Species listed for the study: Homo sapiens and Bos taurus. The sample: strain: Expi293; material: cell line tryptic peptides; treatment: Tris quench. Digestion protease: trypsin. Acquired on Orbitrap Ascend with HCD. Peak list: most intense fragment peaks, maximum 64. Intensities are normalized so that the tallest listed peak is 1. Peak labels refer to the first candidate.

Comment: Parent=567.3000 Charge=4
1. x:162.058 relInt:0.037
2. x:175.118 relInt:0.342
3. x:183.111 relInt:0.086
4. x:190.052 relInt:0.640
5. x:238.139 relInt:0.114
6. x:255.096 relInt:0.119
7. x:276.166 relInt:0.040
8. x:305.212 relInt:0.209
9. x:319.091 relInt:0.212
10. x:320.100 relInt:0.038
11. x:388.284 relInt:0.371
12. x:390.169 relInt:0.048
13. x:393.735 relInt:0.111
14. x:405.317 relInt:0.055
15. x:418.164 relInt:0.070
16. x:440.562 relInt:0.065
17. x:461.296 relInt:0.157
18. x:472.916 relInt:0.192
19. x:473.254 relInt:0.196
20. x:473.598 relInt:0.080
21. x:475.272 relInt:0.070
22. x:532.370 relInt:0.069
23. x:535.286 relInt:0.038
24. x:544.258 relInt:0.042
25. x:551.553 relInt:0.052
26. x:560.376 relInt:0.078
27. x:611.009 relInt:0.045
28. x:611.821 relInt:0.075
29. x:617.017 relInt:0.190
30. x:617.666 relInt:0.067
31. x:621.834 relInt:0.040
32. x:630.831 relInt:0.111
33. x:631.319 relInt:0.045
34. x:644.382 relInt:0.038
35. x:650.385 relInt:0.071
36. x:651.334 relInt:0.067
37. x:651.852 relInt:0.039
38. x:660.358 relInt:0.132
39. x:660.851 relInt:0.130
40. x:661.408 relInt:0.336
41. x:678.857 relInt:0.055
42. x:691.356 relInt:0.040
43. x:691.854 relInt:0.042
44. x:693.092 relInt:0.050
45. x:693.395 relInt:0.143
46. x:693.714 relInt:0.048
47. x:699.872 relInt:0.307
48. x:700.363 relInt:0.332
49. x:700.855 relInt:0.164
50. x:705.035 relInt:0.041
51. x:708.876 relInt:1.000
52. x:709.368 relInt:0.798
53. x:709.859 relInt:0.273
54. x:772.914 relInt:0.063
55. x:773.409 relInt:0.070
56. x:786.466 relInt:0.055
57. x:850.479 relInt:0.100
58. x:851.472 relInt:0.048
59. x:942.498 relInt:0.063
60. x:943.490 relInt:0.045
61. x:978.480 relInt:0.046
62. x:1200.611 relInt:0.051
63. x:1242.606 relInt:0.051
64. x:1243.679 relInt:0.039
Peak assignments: y1 = 175.118; y4 = 475.272; y4^2+ = 238.139; y11^2+ = 611.821; y12^2+ = 660.358; y12^3+ = 440.562; y13^2+ = 708.876; y13^3+ = 472.916; y14^3+ = 617.017; b1 = 190.052; b2 = 319.091; b3 = 418.164; b4 = 850.479; y12-H2O^2+ = 651.334; y13-H2O^2+ = 699.872; y13-NH3^2+ = 700.363; b2-CH4SO = 255.096; b4-CH4SO = 786.466; a1 = 162.058; a3 = 390.169; intact tag = 305.212; y13^3+ M+1 = 473.254
Peptide candidates:
#1 (+42.01)-M(+15.99)EVK(+304.21)PPPGRPQPDSGRR: 99%
Precursor mass error: -11.6 ppm; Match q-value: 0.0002; Order taken from the database: P7-D13, S14-R16